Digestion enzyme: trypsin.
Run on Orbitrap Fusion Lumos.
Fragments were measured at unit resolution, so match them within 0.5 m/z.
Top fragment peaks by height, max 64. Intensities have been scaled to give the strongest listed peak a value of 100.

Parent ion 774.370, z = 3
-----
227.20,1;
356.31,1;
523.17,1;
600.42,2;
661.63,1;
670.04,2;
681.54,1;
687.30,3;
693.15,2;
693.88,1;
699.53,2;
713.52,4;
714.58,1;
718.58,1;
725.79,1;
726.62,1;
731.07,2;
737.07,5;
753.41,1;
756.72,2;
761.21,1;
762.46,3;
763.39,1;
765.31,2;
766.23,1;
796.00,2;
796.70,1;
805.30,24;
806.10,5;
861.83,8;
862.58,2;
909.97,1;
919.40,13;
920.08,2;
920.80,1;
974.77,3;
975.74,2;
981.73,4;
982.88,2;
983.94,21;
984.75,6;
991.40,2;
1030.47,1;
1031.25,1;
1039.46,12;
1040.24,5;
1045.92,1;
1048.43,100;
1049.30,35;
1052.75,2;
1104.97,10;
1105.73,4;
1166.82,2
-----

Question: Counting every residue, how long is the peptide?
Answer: 21 amino acid residues.

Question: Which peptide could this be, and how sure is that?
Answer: ILEEDLGTEFEASAFNHGVDK
Probability: 99%

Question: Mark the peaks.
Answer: {"713.52": "b6", "714.58": "b6 isotope", "737.07": "y20+++", "805.30": "y15++", "861.83": "y16++", "919.40": "y17++", "983.94": "y18++", "1039.46": "y19-H2O++ or y19-NH3++", "1048.43": "y19++", "1104.97": "y20++"}

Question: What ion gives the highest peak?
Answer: m/z 1048.43 is labelled y19++, which refers to the last 19 residues (EEDLGTEFEASAFNHGVDK), charge 2+.